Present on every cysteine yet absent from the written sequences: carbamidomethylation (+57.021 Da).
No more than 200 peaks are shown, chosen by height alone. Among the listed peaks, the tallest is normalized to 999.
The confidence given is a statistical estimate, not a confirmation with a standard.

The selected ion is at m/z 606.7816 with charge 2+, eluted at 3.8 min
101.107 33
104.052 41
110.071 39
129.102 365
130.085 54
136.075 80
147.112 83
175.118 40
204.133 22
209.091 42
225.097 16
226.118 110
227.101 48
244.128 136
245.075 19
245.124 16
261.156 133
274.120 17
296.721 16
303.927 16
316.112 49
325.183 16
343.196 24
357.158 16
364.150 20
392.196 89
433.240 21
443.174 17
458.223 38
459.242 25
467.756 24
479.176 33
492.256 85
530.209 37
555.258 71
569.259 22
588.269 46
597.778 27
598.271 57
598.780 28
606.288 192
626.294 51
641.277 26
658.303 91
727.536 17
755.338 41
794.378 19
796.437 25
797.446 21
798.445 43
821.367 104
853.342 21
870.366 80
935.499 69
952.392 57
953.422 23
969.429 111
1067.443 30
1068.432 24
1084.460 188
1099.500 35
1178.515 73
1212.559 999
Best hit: KDVDEAYMNK
Confidence: 0.99
Elemental formula: C51H81N13O19S; Precursor error: -0.5 ppm; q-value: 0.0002; Residues the ladder does not order: none
Annotated peaks:
1212.56: precursor
129.10: y1-H2O
1084.46: y9
244.13: b2
261.16: y2
969.43: y8
226.12: b2-H2O
821.37: b7
658.30: b6
392.20: y3
147.11: y1
870.37: y7
136.08: immonium Y
555.26: y4
598.27: precursor-NH3²⁺
130.09: y1-NH3
626.29: y5
316.11: internal DEA
227.10: b2-NH3
104.05: immonium M
755.34: y6
458.22: b4
101.11: a1
479.18: internal DEAY
1067.44: y9-NH3
597.78: precursor-H2O²⁺
641.28: b6-NH3
343.20: b3
569.26: b5-H2O
853.34: y7-NH3
364.15: internal EAY
245.08: internal DE
325.18: b3-H2O

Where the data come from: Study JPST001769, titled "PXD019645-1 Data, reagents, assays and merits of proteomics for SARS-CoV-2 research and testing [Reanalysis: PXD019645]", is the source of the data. The protease here was trypsin. The mass spectrometer was Orbitrap Fusion Lumos.